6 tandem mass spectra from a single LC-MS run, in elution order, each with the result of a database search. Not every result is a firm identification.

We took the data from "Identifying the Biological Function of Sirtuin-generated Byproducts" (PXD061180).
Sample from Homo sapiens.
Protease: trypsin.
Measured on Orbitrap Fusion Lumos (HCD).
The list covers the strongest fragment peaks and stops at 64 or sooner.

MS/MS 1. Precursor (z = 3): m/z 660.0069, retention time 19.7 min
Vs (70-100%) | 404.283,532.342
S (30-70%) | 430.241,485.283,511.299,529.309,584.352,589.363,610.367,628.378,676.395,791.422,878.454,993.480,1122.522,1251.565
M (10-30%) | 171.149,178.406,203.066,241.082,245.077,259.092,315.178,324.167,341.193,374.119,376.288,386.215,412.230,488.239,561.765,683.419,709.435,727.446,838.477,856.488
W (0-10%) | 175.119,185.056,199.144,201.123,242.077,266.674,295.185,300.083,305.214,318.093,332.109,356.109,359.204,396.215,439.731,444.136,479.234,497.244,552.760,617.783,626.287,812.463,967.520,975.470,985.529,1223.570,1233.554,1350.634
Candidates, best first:
  (+304.21)-VQGSDSDEEVVVATT(-18.01)R, low
  (+304.21)-VQGSDSDEEVVVAT(-18.01)TR, low
Marked peaks under the best match:
m/z 171.149: internal-VV-CO
m/z 175.119: y1
m/z 185.056: internal-SD-H2O
m/z 199.144: internal-VV
m/z 203.066: internal-SD
m/z 241.082: internal-EE-H2O
m/z 245.077: internal-DE
m/z 259.092: internal-EE
m/z 300.083: internal-DSD-H2O
m/z 305.214: tag ion
m/z 318.093: internal-DSD
m/z 332.109: internal-SDE
m/z 341.193: y3-H2O
m/z 356.109: internal-DEE-H2O
m/z 359.204: y3
m/z 374.119: internal-DEE
m/z 376.288: a1
m/z 404.283: b1
m/z 412.230: y4-H2O
m/z 430.241: y4
m/z 511.299: y5-H2O
m/z 529.309: y5
m/z 532.342: b2
m/z 589.363: b3
m/z 610.367: y6-H2O
m/z 628.378: y6
m/z 676.395: b4
m/z 709.435: y7-H2O
m/z 727.446: y7
m/z 791.422: b5
m/z 838.477: y8-H2O
m/z 856.488: y8
m/z 878.454: b6
m/z 967.520: y9-H2O
m/z 975.470: b7-H2O
m/z 985.529: y9
m/z 993.480: b7
m/z 1122.522: b8
m/z 1223.570: a9
m/z 1233.554: b9-H2O
m/z 1251.565: b9
m/z 1350.634: b10

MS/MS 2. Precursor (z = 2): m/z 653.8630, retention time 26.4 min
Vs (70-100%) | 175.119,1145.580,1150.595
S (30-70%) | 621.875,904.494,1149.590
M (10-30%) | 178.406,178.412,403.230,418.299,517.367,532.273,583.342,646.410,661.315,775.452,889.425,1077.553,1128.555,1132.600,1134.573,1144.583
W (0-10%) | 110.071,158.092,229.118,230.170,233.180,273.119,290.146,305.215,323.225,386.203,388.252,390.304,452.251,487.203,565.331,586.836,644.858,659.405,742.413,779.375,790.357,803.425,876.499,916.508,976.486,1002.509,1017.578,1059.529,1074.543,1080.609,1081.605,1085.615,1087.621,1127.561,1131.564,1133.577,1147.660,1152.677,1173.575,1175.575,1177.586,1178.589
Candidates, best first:
  (+304.21)-LVEEELDR, very high
Marked peaks:
m/z 158.092: y1-NH3
m/z 175.119: y1
m/z 273.119: y2-NH3
m/z 290.146: y2
m/z 305.215: tag ion
m/z 386.203: y3-NH3
m/z 390.304: a1
m/z 403.230: y3
m/z 418.299: b1
m/z 487.203: internal-VEEE
m/z 517.367: b2
m/z 532.273: y4
m/z 644.858: precursor-H2O^2+
m/z 646.410: b3
m/z 661.315: y5
m/z 775.452: b4
m/z 790.357: y6
m/z 876.499: a5
m/z 889.425: y7
m/z 904.494: b5
m/z 1017.578: b6
m/z 1132.600: b7

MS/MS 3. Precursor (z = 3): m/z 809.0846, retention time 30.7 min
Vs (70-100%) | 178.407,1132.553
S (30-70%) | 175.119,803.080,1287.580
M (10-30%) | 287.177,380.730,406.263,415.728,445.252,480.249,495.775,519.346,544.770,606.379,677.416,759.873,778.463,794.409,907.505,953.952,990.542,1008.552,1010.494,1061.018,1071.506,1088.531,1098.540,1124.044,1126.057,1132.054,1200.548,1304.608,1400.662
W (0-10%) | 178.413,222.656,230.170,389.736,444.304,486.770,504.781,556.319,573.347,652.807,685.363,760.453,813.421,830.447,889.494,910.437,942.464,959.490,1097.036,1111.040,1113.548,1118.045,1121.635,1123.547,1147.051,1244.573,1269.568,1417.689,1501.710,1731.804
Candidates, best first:
  (+304.21)-TISATETLSEEEQEELRR, very high
Marked peaks:
m/z 175.119: y1
m/z 222.656: y3^2+
m/z 287.177: y4^2+
m/z 406.263: b1
m/z 415.728: y6^2+
m/z 444.304: y3
m/z 480.249: y7^2+
m/z 519.346: b2
m/z 544.770: y8^2+
m/z 556.319: y4-NH3
m/z 573.347: y4
m/z 606.379: b3
m/z 652.807: y10^2+
m/z 677.416: b4
m/z 685.363: y5-NH3
m/z 759.873: y12^2+
m/z 760.453: b5-H2O
m/z 778.463: b5
m/z 803.080: precursor-H2O^3+
m/z 813.421: y6-NH3
m/z 830.447: y6
m/z 889.494: b6-H2O
m/z 907.505: b6
m/z 910.437: y15^2+
m/z 942.464: y7-NH3
m/z 953.952: y16^2+
m/z 959.490: y7
m/z 990.542: b7-H2O
m/z 1008.552: b7
m/z 1010.494: y17^2+
m/z 1071.506: y8-NH3
m/z 1088.531: y8
m/z 1121.635: b8
m/z 1126.057: b17^2+
m/z 1200.548: y9-NH3
m/z 1287.580: y10-NH3
m/z 1304.608: y10
m/z 1400.662: y11-NH3
m/z 1417.689: y11
m/z 1501.710: y12-NH3
m/z 1731.804: y14-NH3

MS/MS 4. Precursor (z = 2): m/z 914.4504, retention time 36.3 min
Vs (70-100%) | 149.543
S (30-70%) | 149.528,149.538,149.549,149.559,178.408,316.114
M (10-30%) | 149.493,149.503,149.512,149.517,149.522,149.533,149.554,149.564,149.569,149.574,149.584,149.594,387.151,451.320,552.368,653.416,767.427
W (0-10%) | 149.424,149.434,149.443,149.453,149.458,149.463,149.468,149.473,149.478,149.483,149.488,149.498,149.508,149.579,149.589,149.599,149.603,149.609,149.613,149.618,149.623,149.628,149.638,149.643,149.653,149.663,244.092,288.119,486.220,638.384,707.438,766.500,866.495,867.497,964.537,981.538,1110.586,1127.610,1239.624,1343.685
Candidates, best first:
  (+304.21)-SFVEVNEEGTEAAAA, very low
Marked peaks:
m/z 638.384: b3
m/z 767.427: b4
m/z 866.495: b5
m/z 867.497: b5 isotope

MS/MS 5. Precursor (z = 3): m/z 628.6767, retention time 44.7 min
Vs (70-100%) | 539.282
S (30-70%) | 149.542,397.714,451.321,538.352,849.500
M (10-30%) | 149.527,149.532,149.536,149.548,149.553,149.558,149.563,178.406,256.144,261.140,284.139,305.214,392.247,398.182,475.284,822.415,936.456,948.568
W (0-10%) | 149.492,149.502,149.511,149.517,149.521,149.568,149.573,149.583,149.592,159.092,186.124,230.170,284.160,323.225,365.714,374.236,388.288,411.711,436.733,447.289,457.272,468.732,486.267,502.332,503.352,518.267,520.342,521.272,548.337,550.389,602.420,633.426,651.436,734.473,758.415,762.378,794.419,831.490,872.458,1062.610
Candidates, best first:
  (+304.21)-SM(+15.99)PWNVDT(-18.01)LSK(+304.21), moderate
  (+304.21)-SM(+15.99)PWNVD(-18.01)TLSK(+304.21), very low
Marked peaks under the best match:
m/z 159.092: immonium W
m/z 256.144: internal-PW-CO
m/z 284.139: internal-PW
m/z 284.160: internal-T(-18.01)LS
m/z 305.214: tag ion
m/z 392.247: b1
m/z 398.182: internal-PWN
m/z 451.321: y1
m/z 475.284: b2-CH4SO
m/z 520.342: y2-H2O
m/z 521.272: b2-H2O
m/z 538.352: y2
m/z 539.282: b2
m/z 633.426: y3-H2O
m/z 651.436: y3
m/z 734.473: y4
m/z 758.415: b4-CH4SO
m/z 794.419: a4
m/z 822.415: b4
m/z 831.490: y5-H2O
m/z 849.500: y5
m/z 872.458: b5-CH4SO
m/z 936.456: b5
m/z 948.568: y6
m/z 1062.610: y7

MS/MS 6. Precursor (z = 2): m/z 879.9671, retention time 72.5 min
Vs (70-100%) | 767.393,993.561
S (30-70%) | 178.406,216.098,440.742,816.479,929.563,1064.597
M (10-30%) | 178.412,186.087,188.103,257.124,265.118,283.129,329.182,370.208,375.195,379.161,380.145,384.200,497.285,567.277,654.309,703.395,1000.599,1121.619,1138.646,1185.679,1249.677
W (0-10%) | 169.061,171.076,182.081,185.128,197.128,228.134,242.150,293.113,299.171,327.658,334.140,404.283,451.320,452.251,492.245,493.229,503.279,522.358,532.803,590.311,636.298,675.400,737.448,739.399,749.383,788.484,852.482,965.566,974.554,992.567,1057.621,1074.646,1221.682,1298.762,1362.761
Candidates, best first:
  (+304.21)-M(+15.99)DSLLIAGQINTY, very high
Marked peaks:
m/z 182.081: y1
m/z 242.150: internal-IAG
m/z 257.124: internal-AGQ
m/z 265.118: y2-H2O
m/z 283.129: y2
m/z 299.171: internal-GQI
m/z 329.182: internal-INT
m/z 370.208: internal-IAGQ
m/z 379.161: y3-H2O
m/z 380.145: y3-NH3
m/z 452.251: b1
m/z 492.245: y4-H2O
m/z 493.229: y4-NH3
m/z 503.279: b2-CH4SO
m/z 567.277: b2
m/z 590.311: b3-CH4SO
m/z 636.298: b3-H2O
m/z 654.309: b3
m/z 703.395: b4-CH4SO
m/z 739.399: a4
m/z 749.383: b4-H2O
m/z 767.393: b4
m/z 816.479: b5-CH4SO
m/z 929.563: b6-CH4SO
m/z 965.566: a6
m/z 993.561: b6
m/z 1000.599: b7-CH4SO
m/z 1057.621: b8-CH4SO
m/z 1064.597: b7
m/z 1121.619: b8
m/z 1185.679: b9-CH4SO
m/z 1221.682: a9
m/z 1249.677: b9
m/z 1298.762: b10-CH4SO
m/z 1362.761: b10